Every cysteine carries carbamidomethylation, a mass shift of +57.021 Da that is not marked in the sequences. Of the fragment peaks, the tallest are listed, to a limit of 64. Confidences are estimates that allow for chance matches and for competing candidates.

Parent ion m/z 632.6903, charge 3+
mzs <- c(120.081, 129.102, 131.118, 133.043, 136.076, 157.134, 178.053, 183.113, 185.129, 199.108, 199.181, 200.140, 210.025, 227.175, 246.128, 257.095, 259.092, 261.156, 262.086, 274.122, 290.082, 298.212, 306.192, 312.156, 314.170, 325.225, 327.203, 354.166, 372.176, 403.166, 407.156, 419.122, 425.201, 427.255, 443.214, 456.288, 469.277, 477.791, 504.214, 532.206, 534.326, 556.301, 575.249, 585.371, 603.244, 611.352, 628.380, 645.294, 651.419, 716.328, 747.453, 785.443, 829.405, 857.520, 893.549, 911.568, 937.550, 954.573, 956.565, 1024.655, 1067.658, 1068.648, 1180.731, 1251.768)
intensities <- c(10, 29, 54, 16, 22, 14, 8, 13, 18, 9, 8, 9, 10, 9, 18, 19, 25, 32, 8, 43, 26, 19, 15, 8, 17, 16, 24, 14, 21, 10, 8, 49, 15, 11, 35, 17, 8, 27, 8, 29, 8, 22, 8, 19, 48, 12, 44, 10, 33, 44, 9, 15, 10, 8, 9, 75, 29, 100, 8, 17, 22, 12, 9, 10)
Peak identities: 261.156 y_2 +NK, 628.380 y_5 +PLR(+0.98), 857.520 y_7 +TK, 954.573 y_8 +P, 477.791 y_8++, 1067.658 y_9 +I, 534.326 y_9++, 1180.731 y_10 +I, 1251.768 y_11 +A, 747.453 y_13++ +EI, 274.122 b_2 +IC, 403.166 b_3 +E, 532.206 b_4 +E, 645.294 b_5 +I, 716.328 b_6 +A, 829.405 b_7 +I, 129.102 y_1-H2O, 611.352 y_5-NH3, 937.550 y_8-NH3, 469.277 y_8-NH3++, 246.128 a_2, 504.214 a_4, 298.212 internal-IAI, 314.170 internal-EIA, 327.203 internal-PTK, 354.166 internal-EEI-H2O, 372.176 internal-EEI, 419.122 internal-CEE, 427.255 internal-EIAI, 443.214 internal-EEIA, 133.043 imm(C(cam))
Proposed peptide: ICEEIAIIPTKPLR(+0.98)NK
Assignment confidence: likely, 80%
Neutral mass: 1895.049 Da

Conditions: Protease: trypsin. The measurements used Q Exactive as the mass spectrometer and HCD for fragmentation.